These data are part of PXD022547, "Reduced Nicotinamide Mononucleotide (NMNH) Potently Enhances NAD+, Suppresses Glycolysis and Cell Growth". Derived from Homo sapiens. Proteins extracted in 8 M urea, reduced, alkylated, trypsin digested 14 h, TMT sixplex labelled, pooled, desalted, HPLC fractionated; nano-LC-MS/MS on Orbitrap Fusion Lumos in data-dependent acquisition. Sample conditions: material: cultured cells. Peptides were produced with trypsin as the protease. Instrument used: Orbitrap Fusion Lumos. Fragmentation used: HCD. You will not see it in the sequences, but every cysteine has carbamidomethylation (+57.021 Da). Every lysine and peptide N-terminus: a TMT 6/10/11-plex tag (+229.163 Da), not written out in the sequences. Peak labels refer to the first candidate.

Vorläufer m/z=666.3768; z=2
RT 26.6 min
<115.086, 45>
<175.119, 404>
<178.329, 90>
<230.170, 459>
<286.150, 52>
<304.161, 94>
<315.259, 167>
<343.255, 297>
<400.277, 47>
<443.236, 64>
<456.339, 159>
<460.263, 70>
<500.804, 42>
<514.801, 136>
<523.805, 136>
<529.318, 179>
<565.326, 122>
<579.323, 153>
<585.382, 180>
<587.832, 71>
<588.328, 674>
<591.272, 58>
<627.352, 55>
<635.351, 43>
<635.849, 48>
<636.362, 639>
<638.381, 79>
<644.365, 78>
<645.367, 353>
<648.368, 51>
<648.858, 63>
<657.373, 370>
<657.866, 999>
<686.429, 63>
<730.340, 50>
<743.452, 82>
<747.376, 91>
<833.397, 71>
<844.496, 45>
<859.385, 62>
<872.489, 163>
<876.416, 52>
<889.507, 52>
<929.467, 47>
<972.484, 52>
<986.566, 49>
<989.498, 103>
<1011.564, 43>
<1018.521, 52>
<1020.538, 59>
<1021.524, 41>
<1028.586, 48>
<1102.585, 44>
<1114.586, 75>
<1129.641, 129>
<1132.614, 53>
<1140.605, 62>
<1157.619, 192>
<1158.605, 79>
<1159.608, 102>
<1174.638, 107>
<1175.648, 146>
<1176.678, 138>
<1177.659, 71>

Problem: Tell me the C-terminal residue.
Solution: Arginine, R.

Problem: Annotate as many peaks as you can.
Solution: 175.119: y1, 304.161: y2, 460.263: y3, 747.376: y6, 876.416: y7, 989.498: y8, 343.255: b1, 456.339: b2, 585.382: b3, 686.429: b4, 743.452: b5, 872.489: b6, 1028.586: b7, 514.801: b7²⁺, 579.323: b8²⁺, 286.150: y2-H2O, 443.236: y3-NH3, 859.385: y7-NH3, 972.484: y8-NH3, 1011.564: b7-NH3, 1140.605: b8-NH3, 315.259: a1, 844.496: a6, 657.373: prec-H2O²⁺, 657.866: prec-NH3²⁺, 230.170: intact tag

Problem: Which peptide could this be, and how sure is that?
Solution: LIETGERER - 99%